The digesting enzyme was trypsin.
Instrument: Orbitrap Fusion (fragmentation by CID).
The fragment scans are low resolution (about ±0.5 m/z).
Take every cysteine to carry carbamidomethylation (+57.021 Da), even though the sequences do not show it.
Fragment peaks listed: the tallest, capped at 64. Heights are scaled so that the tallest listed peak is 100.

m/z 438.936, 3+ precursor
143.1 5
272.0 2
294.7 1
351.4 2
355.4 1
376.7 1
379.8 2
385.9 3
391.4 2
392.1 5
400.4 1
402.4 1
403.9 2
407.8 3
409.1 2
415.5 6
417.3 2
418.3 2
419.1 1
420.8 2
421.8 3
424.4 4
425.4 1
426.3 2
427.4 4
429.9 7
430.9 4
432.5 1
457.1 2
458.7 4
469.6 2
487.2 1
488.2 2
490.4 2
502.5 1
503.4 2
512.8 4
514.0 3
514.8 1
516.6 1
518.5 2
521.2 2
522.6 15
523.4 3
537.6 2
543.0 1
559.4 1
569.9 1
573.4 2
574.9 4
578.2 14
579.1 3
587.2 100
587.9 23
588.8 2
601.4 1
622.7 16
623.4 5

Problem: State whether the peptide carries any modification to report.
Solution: No modification to report.

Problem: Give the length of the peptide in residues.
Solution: The peptide has 12 residues.

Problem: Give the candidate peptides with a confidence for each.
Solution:
* AAEQTIIATLRK (0.99)

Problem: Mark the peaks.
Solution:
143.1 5 b2+
272.0 2 n/a
294.7 1 n/a
351.4 2 n/a
355.4 1 n/a
376.7 1 n/a
379.8 2 n/a
385.9 3 n/a
391.4 2 n/a
392.1 5 n/a
400.4 1 n/a
402.4 1 n/a
403.9 2 n/a
407.8 3 y7++
409.1 2 n/a
415.5 6 n/a
417.3 2 n/a
418.3 2 n/a
419.1 1 n/a
420.8 2 n/a
421.8 3 n/a
424.4 4 n/a
425.4 1 n/a
426.3 2 n/a
427.4 4 n/a
429.9 7 n/a
430.9 4 n/a
432.5 1 n/a
457.1 2 n/a
458.7 4 n/a
469.6 2 n/a
487.2 1 n/a
488.2 2 n/a
490.4 2 n/a
502.5 1 n/a
503.4 2 n/a
512.8 4 n/a
514.0 3 n/a
514.8 1 n/a
516.6 1 n/a
518.5 2 n/a
521.2 2 n/a
522.6 15 y9++
523.4 3 n/a
537.6 2 n/a
543.0 1 n/a
559.4 1 n/a
569.9 1 n/a
573.4 2 n/a
574.9 4 n/a
578.2 14 y10-H2O++ or y10-NH3++
579.1 3 n/a
587.2 100 y10++
587.9 23 n/a
588.8 2 n/a
601.4 1 n/a
622.7 16 y11++
623.4 5 n/a

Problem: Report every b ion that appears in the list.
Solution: b2.